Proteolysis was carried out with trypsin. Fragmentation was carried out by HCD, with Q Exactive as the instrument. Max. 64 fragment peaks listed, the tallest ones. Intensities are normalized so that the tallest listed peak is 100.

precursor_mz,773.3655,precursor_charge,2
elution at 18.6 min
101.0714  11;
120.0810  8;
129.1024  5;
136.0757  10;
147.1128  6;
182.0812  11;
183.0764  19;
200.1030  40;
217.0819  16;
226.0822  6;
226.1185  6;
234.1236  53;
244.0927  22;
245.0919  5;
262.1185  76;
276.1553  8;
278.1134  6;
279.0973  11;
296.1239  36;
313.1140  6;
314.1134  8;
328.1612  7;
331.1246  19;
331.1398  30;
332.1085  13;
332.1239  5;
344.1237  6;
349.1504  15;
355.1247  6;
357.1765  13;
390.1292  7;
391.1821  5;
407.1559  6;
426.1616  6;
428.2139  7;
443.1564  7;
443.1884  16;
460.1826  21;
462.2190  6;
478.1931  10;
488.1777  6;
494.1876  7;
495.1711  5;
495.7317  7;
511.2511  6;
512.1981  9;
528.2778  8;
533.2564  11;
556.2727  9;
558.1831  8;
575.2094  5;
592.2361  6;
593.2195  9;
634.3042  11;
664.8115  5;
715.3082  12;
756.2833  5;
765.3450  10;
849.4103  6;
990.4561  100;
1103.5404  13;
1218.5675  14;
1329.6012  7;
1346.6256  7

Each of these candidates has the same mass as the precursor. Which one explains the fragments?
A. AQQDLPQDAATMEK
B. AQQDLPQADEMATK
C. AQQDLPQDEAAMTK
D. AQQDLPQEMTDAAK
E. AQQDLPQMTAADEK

Candidate E. The b and y ion matches total 12 for A, 11 for B, 11 for C, 11 for D and 16 for E.

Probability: 0.99
Matched peaks:
m/z 147.1128: y1
m/z 276.1553: y2
m/z 391.1821: y3
m/z 462.2190: y4
m/z 533.2564: y5
m/z 634.3042: y6
m/z 765.3450: y7
m/z 990.4561: y9
m/z 495.7317: y9^2
m/z 1103.5404: y10
m/z 1218.5675: y11
m/z 1346.6256: y12
m/z 200.1030: b2
m/z 328.1612: b3
m/z 443.1884: b4
m/z 556.2727: b5
m/z 129.1024: y1-H2O
m/z 1329.6012: y12-NH3
m/z 664.8115: y12-H2O^2
m/z 183.0764: b2-NH3
m/z 426.1616: b4-NH3
m/z 528.2778: a5
m/z 357.1765: internal QDL
m/z 101.0714: Imm-Q